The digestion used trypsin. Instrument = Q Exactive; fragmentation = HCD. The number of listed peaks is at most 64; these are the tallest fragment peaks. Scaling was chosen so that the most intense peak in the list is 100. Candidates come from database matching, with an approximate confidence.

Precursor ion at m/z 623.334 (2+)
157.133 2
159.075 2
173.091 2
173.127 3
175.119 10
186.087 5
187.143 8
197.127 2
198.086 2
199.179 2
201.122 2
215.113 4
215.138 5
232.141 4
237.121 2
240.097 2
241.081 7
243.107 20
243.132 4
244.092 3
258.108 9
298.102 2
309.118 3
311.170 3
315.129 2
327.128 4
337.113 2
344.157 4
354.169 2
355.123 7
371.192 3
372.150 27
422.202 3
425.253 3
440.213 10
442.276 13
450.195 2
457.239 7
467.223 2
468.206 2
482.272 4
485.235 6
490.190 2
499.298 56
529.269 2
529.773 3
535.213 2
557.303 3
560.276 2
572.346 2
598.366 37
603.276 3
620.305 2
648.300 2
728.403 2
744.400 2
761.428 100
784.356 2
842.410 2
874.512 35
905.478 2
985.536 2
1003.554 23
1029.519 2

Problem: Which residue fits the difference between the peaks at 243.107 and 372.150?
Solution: The step is 129.043; glutamate (E) has residue mass 129.043 and matches it.

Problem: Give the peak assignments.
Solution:
| m/z | ion |
|---|---|
| 761.428 | y(7) |
| 499.298 | y(5) |
| 598.366 | y(6) |
| 874.512 | y(8) |
| 372.150 | b(4) |
| 1003.554 | y(9) |
| 243.107 | b(3) |
| 442.276 | y(4) |
| 175.119 | y(1) |
| 258.108 | int QE |
| 355.123 | b(4)-NH3 |
| 457.239 | a(5) |
| 485.235 | b(5) |
| 186.087 | int GQ |
| 215.138 | int EI-CO |
| 243.132 | int EI |
| 215.113 | a(3) |
| 482.272 | y(5)-NH3 |
| 344.157 | a(4) |
| 232.141 | y(2) |
| 371.192 | int QEI |
| 557.303 | y(10)-H2O 2+ |
| 425.253 | y(4)-NH3 |
| 468.206 | b(5)-NH3 |
| 240.097 | int QE-H2O |
| 648.300 | b(6) |
| 744.400 | y(7)-NH3 |
| 985.536 | y(9)-H2O |
| 620.305 | a(6) |
| 315.129 | int GQE |
| 467.223 | b(5)-H2O |

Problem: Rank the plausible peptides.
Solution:
#1 GGQEIYVGPLGR (confidence 0.99)

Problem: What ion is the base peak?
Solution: The ion at m/z 761.428 is y(7), corresponding to the last 7 residues (YVGPLGR), charge 1+.

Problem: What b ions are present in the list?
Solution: b3, b4, b5 and b6.